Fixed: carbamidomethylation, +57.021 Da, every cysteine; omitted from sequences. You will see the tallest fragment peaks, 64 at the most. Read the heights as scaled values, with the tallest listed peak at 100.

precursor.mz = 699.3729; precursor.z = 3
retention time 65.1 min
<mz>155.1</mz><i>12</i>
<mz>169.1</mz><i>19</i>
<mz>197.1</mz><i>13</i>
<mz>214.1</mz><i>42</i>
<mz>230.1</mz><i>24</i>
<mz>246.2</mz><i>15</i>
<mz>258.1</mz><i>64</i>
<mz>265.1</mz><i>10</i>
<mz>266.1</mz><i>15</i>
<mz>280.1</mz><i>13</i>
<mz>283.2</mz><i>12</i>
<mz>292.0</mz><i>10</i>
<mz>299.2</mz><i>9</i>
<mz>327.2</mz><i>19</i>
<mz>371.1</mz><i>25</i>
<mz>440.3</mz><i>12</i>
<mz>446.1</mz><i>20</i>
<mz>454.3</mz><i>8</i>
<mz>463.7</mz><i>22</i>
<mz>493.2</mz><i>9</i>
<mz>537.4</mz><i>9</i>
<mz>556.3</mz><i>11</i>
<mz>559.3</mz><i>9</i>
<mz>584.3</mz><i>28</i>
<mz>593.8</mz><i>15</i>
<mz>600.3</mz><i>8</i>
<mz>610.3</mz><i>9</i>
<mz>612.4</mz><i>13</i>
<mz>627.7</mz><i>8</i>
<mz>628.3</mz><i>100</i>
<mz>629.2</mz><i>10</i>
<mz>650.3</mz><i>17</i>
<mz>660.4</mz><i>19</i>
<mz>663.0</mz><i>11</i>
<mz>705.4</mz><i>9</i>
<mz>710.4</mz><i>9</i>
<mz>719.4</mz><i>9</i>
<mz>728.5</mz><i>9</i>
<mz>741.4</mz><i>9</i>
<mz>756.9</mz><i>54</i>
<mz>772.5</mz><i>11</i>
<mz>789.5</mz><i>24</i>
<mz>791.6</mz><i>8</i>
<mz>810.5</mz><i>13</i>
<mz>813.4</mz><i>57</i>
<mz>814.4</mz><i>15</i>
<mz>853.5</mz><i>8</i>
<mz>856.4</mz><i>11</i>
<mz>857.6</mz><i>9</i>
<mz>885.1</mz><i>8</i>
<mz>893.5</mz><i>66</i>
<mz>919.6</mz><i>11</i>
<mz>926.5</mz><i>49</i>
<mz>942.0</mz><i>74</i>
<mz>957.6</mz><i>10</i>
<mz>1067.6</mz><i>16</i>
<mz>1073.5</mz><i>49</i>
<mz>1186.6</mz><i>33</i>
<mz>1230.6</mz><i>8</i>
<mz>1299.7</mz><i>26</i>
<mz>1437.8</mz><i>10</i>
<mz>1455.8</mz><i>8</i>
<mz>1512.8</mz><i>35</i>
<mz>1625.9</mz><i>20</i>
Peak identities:
| m/z | ion |
|---|---|
| 155.1 | y1 +K(+8) |
| 283.2 | y2 +Q |
| 446.1 | y3 +Y |
| 559.3 | y4 +L |
| 660.4 | y5 +T |
| 789.5 | y6 +E |
| 926.5 | y7 +H |
| 463.7 | y7^2 |
| 1073.5 | y8 +F |
| 537.4 | y8^2 |
| 1186.6 | y9 +L |
| 593.8 | y9^2 |
| 1299.7 | y10 +I |
| 650.3 | y10^2 |
| 1455.8 | y12 +GV |
| 728.5 | y12^2 |
| 1512.8 | y13 +G |
| 756.9 | y13^2 |
| 1625.9 | y14 +I |
| 813.4 | y14^2 |
| 893.5 | y15^2 +C |
| 942.0 | y16^2 +P |
| 628.3 | y16^3 |
| 214.1 | b2 +VN |
| 584.3 | b5 +PCI |
| 265.1 | y2-H2O |
| 266.1 | y2-NH3 |
| 1437.8 | y12-H2O |
| 197.1 | b2-NH3 |
| 454.3 | b4-NH3 |
| 556.3 | a5 |
Proposed peptide: VNPCIGGVILFHETLYQK(+8) (confidence 99%)
Modifications: a heavy SILAC label on K18
Precursor mass error: -2.2 ppm
Backbone bonds with an ion: 15 of 17
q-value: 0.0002
Protein: Fructose-bisphosphate aldolase A (ALDOA, P04075)
Residues the ladder does not order: V1-N2, G7-V8

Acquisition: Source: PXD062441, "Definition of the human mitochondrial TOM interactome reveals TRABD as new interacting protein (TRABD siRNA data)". Derived from Homo sapiens. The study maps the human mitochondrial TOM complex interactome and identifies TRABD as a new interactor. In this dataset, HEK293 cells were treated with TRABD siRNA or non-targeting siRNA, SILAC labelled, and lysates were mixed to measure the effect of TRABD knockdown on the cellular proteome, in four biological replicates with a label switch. Sample conditions: strain: HEK293 Flp-In T-REx; material: whole cell lysate; medium: SILAC DMEM high glucose with 10% dialyzed FBS; time: 72 h after siRNA transfection; silac mix: TRABD siRNA versus non-targeting siRNA. Enzyme: trypsin. MS instrument: Orbitrap Ascend | fragmentation: HCD. The fragment scans are low resolution (about ±0.5 m/z).